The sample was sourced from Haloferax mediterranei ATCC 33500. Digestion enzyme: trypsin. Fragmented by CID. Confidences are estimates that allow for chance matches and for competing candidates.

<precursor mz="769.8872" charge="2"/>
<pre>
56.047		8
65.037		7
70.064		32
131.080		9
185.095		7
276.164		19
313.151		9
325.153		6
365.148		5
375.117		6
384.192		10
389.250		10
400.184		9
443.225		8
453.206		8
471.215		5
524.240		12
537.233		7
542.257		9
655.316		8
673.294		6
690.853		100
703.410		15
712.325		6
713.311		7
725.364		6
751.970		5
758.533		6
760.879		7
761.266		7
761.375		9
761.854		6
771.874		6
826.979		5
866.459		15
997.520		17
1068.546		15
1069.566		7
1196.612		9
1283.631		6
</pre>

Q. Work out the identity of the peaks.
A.
  276.164 y2
  389.250 y3
  703.410 y6
  866.459 y7
  997.520 y8
  1068.546 y9
  1196.612 y11
  1283.631 y12
  690.853 y13²⁺
  400.184 b5
  471.215 b6
  542.257 b7
  673.294 b8
  725.364 y14-H2O²⁺
  325.153 b4-H2O
  453.206 b6-H2O
  524.240 b7-H2O
  131.080 a2
  443.225 a6
  760.879 precursor-H2O²⁺
  761.375 precursor-NH3²⁺
  313.151 int(PSGA)
  70.064 Imm-P

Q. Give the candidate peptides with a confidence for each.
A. ASPSGAAMYNTVLTR (99%)

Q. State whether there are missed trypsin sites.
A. Count: 0.

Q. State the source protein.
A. 2-methylcitrate dehydratase (prpD, I3R9U2), residues 71 to 85.

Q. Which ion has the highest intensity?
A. The signal at m/z 690.853 is annotated y13²⁺: the last 13 residues (PSGAAMYNTVLTR), charge 2+.